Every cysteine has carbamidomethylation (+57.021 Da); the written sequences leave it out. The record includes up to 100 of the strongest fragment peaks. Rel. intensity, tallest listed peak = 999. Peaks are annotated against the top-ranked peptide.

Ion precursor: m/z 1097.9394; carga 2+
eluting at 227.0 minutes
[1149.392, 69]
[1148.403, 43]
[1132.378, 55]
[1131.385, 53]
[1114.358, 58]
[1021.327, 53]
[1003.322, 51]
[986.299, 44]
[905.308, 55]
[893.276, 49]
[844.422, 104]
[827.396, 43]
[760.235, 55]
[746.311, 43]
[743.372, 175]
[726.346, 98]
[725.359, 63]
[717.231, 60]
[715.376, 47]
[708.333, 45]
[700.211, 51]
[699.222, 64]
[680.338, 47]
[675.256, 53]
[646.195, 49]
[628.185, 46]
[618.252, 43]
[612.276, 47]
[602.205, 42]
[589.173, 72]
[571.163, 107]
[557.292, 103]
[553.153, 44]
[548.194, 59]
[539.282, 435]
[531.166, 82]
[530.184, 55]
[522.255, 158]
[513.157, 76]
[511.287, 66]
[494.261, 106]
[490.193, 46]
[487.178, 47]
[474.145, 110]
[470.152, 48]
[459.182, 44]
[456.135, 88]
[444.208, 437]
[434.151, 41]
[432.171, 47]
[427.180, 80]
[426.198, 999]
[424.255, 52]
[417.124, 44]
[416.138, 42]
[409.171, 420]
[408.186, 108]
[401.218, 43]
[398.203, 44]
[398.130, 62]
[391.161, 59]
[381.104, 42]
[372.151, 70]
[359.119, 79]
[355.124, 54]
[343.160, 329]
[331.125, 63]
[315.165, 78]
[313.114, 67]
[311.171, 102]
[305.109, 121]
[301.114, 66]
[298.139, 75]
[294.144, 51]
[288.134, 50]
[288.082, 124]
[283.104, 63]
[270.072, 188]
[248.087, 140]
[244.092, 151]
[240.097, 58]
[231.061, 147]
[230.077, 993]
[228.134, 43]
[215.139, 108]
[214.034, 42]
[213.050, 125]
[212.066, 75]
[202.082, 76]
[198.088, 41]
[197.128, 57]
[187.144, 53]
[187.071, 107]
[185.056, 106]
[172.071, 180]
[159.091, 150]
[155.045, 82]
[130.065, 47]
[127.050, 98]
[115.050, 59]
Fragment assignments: 115.05 y1-18, 159.09 W immonium, 187.07 int(GE), 187.14 int(LT-28), 197.13 int(LT-18), 202.08 a2, 212.07 b2-18, 213.05 b2-17, 215.14 int(LT), 228.13 int(NL), 230.08 b2, 231.06 y2-17, 244.09 int(DQ), 248.09 y2, 288.08 y3-17, 288.13 int(WT), 301.11 int(GGEG), 305.11 y3, 313.11 int(SDQ-18), 315.17 a3, 331.13 int(SDQ), 343.16 b3, 359.12 int(QDD), 372.15 int(DQQ), 401.22 int(TLW), 416.14 y4-18, 417.12 y4-17, 426.20 b4-18, 427.18 b4-17, 432.17 int(TSDQ), 434.15 y4, 444.21 b4, 459.18 int(SDQQ), 474.15 y5-17, 487.18 int(DQQD), 490.19 int(WTSD), 530.18 y6-18, 531.17 y6-17, 539.28 b5-18, 548.19 y6, 557.29 b5, 646.20 y7-17, 715.38 a6, 725.36 b6-18, 726.35 b6-17, 743.37 b6, 760.24 y8-18, 827.40 b7-17, 844.42 b7, 893.28 y9, 1003.32 y10-18, 1021.33 y10, 1131.39 y11-18, 1149.39 y11
Candidate: DNLTLWTSDQQDDDGGEGN(+0.98)N
Reliability: very likely, 90%
Could also be: DNLTLWTSDQQDDDGGEGNN(+0.98) [long shot, 10%]
Modifications: deamidation on N19; Share of listed intensity explained: 66%; Measured neutral mass: 2193.864 Da

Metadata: The sample is from Homo sapiens. Sample conditions: strain: HCT116; material: cells; medium: SILAC RPMI 1640 with dialysed fetal bovine serum; extract: TiO2 phosphopeptide enrichment; method: triple SILAC, Q Exactive DDA Top10 phosphoproteome. Fragmentation was carried out by HCD.